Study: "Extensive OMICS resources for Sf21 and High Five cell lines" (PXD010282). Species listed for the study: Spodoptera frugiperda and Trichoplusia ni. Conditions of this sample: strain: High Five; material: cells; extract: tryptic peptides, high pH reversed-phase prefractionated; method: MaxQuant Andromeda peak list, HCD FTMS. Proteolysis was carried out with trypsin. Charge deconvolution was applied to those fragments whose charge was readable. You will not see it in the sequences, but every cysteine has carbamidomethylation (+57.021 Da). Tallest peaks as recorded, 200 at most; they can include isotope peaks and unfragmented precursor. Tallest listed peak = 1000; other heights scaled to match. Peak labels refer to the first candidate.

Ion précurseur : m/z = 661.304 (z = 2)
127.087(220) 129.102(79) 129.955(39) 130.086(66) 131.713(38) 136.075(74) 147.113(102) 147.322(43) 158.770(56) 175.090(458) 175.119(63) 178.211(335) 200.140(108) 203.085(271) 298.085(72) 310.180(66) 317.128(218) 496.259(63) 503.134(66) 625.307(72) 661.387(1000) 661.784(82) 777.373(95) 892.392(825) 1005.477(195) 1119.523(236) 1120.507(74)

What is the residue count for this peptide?
A total of 11 residues.

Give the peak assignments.
147.113	y1+ +K
310.180	y2+ +Y
496.259	y3+ +W
777.373	y6+ +SGH
892.392	y7+ +N(+0.98)
1005.477	y8+ +L
1119.523	y9+ +N
203.085	b2+ +AM
317.128	b3+ +N
129.102	y1-H2O+
130.086	y1-NH3+
175.090	a2+
136.075	imm Y

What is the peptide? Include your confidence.
AMNLN(+0.98)SGHWYK - 0.98

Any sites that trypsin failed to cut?
Missed cleavages: none.